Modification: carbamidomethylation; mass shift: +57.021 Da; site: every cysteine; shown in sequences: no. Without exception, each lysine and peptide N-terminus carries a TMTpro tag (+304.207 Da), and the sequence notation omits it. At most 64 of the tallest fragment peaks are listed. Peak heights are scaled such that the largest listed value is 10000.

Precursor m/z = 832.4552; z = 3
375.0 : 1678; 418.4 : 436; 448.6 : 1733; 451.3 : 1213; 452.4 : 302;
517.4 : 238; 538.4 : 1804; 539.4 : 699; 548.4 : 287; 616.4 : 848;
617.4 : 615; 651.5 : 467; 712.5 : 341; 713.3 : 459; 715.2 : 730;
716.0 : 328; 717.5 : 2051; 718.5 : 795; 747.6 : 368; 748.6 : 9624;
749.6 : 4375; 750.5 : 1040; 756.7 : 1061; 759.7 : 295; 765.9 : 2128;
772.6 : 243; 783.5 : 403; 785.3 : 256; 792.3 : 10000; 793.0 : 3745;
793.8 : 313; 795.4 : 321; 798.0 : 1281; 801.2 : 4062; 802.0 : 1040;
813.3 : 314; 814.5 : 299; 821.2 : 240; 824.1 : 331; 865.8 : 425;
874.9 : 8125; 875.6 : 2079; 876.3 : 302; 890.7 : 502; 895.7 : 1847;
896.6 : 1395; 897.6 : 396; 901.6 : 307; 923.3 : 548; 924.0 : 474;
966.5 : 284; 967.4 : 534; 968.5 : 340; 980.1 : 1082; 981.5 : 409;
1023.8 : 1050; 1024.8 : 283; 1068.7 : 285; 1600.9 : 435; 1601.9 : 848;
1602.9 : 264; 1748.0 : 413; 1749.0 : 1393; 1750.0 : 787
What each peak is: 748.6 y4, 874.9 b14++, 749.6 y4 iso1, 801.2 b13++, 793.0 y12++, 717.5 b4, 895.7 y5, 538.4 y2, 448.6 y5++, 375.0 y4++, 451.3 y1, 756.7 b12-H2O++, 616.4 b3, 718.5 b4 iso1, 715.2 b11++, 539.4 y2 iso1, 923.3 b15++, 651.5 y3, 418.4 b1, 1600.9 b13, 1748.0 b14, 452.4 y1 iso1, 966.5 y6, 517.4 b2
Shortlist:
- IVVTPD(-h2o)DGTDETAFPISK 20%
- IVVTPDDGTD(-h2o)ETAFPISK 15%
- IVVTPDD(-h2o)GTDETAFPISK 15%
- IVVTPDDGT(-h2o)DETAFPISK 15%
Positional isomers that this scan does not fully resolve.
Precursor neutral mass: 2494.344 Da

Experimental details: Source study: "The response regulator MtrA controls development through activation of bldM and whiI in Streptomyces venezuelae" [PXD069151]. The sample is from Streptomyces venezuelae. Sample conditions: strain: NRRL B-65442; material: mycelium from agar colonies; time: 5 days; mixed channels: wild type and mtrA deletion, each on MYM agar and R2YE agar; genome: NZ_CP018074.1. The enzyme used for digestion was trypsin. How were the spectra acquired? On Orbitrap Eclipse, using CID. Fragment tolerance: 0.5 m/z.